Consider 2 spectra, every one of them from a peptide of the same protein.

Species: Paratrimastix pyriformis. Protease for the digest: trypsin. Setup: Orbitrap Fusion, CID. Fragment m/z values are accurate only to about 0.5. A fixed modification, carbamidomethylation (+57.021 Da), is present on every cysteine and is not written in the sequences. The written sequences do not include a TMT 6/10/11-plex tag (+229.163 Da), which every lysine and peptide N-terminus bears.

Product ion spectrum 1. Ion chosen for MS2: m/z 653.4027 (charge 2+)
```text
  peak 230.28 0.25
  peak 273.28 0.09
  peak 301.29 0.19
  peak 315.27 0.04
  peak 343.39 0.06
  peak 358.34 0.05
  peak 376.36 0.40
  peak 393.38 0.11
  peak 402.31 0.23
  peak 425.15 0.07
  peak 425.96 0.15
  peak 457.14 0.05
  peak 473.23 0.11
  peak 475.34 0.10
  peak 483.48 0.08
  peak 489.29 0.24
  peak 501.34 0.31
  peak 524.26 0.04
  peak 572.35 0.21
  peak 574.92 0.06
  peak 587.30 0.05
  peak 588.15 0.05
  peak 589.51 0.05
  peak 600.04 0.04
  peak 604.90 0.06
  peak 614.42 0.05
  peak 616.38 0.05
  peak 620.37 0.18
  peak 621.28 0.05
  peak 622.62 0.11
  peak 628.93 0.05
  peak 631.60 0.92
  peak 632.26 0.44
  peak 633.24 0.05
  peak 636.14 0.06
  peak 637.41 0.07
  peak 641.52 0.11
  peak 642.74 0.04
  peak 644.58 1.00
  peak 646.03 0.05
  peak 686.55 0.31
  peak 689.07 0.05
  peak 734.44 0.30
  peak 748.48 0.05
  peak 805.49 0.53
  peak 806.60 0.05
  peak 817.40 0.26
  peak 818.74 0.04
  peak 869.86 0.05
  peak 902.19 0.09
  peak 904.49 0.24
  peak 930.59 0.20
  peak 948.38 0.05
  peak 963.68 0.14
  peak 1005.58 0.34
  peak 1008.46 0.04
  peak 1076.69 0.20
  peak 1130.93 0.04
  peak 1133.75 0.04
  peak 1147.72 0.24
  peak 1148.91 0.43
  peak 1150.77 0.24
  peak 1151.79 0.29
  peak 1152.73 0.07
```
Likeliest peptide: ATVANMLK
Probability correct: 99%
Next best: n/a
Assignments: y1+ = 376.36 | y2+ = 489.29 | y3+ = 620.37 | y4+ = 734.44 | y5+ = 805.49 | y6+ = 904.49 | y7+ = 1005.58 | b1+ = 301.29 | b2+ = 402.31 | b3+ = 501.34 | b4+ = 572.35 | b5+ = 686.55 | b6+ = 817.40 | b7+ = 930.59 | y1-H2O+ = 358.34 | b3-H2O+ = 483.48 | a1+ = 273.28 | a3+ = 473.23 | parent-H2O++ = 644.58 | y3+ M+1 = 621.28 | y5+ M+1 = 806.60

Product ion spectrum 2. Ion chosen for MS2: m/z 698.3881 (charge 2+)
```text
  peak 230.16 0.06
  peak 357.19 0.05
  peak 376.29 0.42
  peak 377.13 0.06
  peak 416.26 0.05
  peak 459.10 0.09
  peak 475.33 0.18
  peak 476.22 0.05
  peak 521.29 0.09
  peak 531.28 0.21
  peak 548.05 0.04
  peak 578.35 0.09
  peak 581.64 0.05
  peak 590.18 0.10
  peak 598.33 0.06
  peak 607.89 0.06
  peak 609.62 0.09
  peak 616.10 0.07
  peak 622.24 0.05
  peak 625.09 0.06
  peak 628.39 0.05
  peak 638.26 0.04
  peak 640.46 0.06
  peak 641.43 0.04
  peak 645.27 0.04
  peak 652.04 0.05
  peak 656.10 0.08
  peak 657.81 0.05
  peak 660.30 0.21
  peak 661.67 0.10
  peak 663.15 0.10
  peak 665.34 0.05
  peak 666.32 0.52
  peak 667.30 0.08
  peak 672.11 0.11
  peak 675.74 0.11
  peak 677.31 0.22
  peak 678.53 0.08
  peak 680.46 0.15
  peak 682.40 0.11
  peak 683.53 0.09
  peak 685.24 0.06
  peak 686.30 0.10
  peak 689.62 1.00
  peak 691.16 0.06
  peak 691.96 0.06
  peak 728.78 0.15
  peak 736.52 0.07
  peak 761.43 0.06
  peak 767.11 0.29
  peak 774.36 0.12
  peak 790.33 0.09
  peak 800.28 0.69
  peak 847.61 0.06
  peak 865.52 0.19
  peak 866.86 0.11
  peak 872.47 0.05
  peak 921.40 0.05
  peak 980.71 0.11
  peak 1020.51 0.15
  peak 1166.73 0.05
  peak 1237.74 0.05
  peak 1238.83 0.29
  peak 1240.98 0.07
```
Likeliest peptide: WDENFVK
Probability correct: 99%
Next best: n/a
Assignments: y1+ = 376.29 | y2+ = 475.33 | y4+ = 736.52 | y5+ = 865.52 | y6+ = 980.71 | b1+ = 416.26 | b2+ = 531.28 | b3+ = 660.30 | b4+ = 774.36 | b5+ = 921.40 | b6+ = 1020.51 | y5-H2O+ = 847.61 | parent-H2O++ = 689.62 | y1+ M+1 = 377.13 | y2+ M+1 = 476.22

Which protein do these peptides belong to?
WSKP1 protein (PAPYR_6007, A0ABQ8UGE2).

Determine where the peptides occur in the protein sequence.
WDENFVK (93-99), ATVANMLK (126-133).

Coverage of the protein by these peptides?
The peptides cover 15 of the 167 residues, i.e. 9%.